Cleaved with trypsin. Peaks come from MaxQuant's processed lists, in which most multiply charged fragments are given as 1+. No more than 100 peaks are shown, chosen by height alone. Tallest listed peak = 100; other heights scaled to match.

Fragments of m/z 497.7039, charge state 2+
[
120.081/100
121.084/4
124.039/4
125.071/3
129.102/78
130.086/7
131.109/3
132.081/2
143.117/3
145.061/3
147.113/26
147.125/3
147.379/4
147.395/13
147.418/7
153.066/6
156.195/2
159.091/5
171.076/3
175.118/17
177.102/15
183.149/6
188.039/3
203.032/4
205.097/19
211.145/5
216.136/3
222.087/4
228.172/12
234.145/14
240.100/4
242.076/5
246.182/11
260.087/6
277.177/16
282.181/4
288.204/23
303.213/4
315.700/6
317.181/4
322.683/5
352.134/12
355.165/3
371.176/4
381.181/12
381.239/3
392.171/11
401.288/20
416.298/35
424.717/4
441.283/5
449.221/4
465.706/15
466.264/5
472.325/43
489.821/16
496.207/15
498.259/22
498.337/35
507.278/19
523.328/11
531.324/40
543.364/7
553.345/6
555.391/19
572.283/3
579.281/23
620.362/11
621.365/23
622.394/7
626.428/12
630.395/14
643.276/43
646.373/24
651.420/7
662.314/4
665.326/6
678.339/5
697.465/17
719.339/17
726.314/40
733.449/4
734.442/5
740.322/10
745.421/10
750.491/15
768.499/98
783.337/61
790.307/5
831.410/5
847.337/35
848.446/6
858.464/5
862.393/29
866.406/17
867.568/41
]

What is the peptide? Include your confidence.
FGM(ox)FDM(ox)SK, confident, 99%

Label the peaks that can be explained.
147.113 y1+, 234.145 y2+, 381.181 y3+, 643.276 y5+, 790.307 y6+, 847.337 y7+, 205.097 b2+, 352.134 b3+, 129.102 y1-H2O+, 130.086 y1-NH3+, 216.136 y2-H2O+, 317.181 y3-CH4SO+, 579.281 y5-CH4SO+, 726.314 y6-CH4SO+, 783.337 y7-CH4SO+, 177.102 a2+, 465.706 prec-CH4SO++, 120.081 imm. F, 121.084 imm. F isotope

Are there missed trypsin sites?
No.

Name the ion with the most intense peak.
m/z 120.081 is labelled imm. F, which refers to the immonium ion of phenylalanine.

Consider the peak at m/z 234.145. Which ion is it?
The signal at m/z 234.145 is annotated y2+: the last 2 residues (SK), charge 1+.

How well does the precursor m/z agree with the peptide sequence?
Theoretical m/z = 497.7041, thus error = -0.3 ppm.